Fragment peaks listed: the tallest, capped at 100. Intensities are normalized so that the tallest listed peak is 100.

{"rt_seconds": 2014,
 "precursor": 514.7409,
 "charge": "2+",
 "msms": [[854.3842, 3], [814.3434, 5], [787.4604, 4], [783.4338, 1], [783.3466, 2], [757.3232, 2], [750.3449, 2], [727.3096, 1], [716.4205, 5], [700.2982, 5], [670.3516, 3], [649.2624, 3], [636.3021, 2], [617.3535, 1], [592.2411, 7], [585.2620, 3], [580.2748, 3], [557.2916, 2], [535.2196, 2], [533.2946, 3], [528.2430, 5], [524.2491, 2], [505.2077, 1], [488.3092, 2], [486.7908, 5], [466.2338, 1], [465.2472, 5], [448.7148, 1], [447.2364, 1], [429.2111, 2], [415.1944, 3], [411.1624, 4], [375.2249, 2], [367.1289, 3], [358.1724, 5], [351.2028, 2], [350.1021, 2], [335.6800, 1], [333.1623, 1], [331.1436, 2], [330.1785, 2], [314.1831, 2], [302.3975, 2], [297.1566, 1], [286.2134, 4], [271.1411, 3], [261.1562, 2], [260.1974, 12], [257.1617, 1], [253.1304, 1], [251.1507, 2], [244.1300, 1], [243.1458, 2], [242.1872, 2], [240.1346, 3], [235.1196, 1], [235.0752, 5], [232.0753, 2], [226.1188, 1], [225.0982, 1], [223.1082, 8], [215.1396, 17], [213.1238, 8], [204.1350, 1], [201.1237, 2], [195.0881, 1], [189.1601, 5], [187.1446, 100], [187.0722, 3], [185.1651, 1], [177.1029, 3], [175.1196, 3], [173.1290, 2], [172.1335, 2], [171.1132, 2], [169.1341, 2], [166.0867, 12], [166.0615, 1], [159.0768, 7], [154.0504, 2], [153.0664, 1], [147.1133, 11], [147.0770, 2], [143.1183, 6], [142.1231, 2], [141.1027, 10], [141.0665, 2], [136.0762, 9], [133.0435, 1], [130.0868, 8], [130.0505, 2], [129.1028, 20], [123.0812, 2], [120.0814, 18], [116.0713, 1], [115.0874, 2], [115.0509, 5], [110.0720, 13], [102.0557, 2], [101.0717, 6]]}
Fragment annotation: 166.09 is y1 | 223.11 is y2 | 465.25 is y3 | 580.27 is y4 | 727.31 is y5 | 814.34 is y6 | 215.14 is b2 | 447.24 is y3-H2O | 750.34 is y6-CH4SO | 187.14 is a2 | 350.10 is internal SM[Oxidation]D | 415.19 is internal DK[GG]G | 505.21 is internal M[Oxidation]DK[GG] | 592.24 is internal SM[Oxidation]DK[GG] | 120.08 is F immonium
Likeliest peptide: TLSM[Oxidation]DK[GG]GF [99%]
PTMs: oxidation on M4 and a diglycine remnant of ubiquitin on K6 | Formula: C43H69N11O16S | Calculated mass: 1027.4644 Da | Precursor mass error: +2.7 ppm | Protein: ATP-dependent 6-phosphofructokinase, liver type (PFKL, P17858) | Location: 773-780 | Taxon: Homo sapiens | Precursor neutral mass: 1027.467 Da | Order not shown by the fragments: T1-L2

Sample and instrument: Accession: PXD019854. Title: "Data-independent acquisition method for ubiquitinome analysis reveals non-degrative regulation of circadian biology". Species sampled: Homo sapiens. Recorded for this sample: strain: U2OS; material: cells; treatment: MG132 (proteasome inhibitor); dose: 10 µM; time: 4 h; medium: DMEM with 10% fetal bovine serum; extract: diGly (K-ε-GG) antibody enrichment; fraction: pool P2. For digestion, trypsin was used. MS instrument: Q Exactive | fragmentation: HCD.